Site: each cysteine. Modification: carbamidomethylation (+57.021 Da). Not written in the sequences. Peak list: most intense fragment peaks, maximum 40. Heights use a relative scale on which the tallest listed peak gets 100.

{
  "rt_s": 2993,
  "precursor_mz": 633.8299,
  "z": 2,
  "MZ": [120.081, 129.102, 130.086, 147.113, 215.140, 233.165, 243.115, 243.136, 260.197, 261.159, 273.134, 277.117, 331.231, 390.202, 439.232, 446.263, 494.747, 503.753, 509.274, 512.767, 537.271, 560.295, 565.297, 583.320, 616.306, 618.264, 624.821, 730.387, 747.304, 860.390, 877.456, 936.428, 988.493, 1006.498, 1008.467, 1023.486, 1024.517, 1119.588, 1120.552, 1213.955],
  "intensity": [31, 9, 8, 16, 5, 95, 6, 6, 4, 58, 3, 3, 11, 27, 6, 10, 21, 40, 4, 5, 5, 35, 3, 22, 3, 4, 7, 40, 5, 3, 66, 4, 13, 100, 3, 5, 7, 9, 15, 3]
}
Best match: FLEFFHDALK
Confidence: 99%
Mods: none
Chemical formula: C63H87N13O15
Theoretical neutral mass: 1265.6445 Da
Mass error: +0.6 ppm
Backbone bonds with an ion: 9 of 9
Measured neutral mass: 1265.645 Da
Ions assigned:
| m/z | ion |
|---|---|
| 120.081 | imm F |
| 129.102 | y1-H2O |
| 130.086 | y1-NH3 |
| 147.113 | y1 |
| 215.140 | int. LE-CO |
| 233.165 | a2 |
| 243.136 | int. LE |
| 260.197 | y2 |
| 261.159 | b2 |
| 277.117 | int. EF |
| 331.231 | y3 |
| 390.202 | b3 |
| 439.232 | y7++ |
| 446.263 | y4 |
| 494.747 | y8-H2O++ |
| 503.753 | y8++ |
| 509.274 | a4 |
| 537.271 | b4 |
| 560.295 | y9++ |
| 583.320 | y5 |
| 624.821 | prec-H2O++ |
| 730.387 | y6 |
| 877.456 | y7 |
| 936.428 | b7 |
| 988.493 | y8-H2O |
| 1006.498 | y8 |
| 1119.588 | y9 |
| 1120.552 | b9 |

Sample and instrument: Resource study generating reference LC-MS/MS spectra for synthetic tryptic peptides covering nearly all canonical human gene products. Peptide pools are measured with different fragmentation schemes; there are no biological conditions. The sample: run type: standard. Fragmentation technique: HCD. Origin: chemical peptide synthesis.